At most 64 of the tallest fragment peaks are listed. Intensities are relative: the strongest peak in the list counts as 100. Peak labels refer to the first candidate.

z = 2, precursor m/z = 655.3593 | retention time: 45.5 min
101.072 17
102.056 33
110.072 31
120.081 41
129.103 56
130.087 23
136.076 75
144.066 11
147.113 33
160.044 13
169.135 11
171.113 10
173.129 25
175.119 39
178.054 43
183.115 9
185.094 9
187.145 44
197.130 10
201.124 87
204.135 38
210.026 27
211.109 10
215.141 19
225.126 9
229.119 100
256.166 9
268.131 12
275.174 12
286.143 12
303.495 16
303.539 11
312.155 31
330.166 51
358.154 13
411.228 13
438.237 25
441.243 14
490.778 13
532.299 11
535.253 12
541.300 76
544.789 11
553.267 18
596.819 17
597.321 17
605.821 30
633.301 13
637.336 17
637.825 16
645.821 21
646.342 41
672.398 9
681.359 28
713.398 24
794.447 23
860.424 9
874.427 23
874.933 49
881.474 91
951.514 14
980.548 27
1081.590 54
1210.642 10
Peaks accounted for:
102.06  immonium E
129.10  y1-H2O
130.09  y1-NH3
136.08  immonium Y
147.11  y1
201.12  a2
204.14  y2
211.11  b2-H2O
229.12  b2
275.17  y3
312.16  b3-H2O
330.17  b3
411.23  b4-H2O
438.24  y4
441.24  y8++
490.78  y9++
532.30  y10-H2O++
535.25  y5-H2O
541.30  y10++
544.79  b10-H2O++
553.27  y5
596.82  y11-H2O++
597.32  y11-H2O++ 13C
605.82  y11++
646.34  p-H2O++
681.36  y6
794.45  y7
881.47  y8
980.55  y9
1081.59  y10
1210.64  y11
Leading candidate: VETVSLKDYAGK (confidence 0.99)
Chemical formula: C58H96N14O20
Error: +8.8 ppm
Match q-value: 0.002

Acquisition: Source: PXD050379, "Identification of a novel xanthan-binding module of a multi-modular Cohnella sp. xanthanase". The sample comes from Cohnella sp. Conditions of this sample: strain: 56 VKM B-36720; genome: JAZDQE000000000; material: culture supernatant (secretome); extract: in-gel tryptic digest. Proteins were proteolysed with trypsin. Precursors were fragmented using HCD; instrument: Q Exactive HF.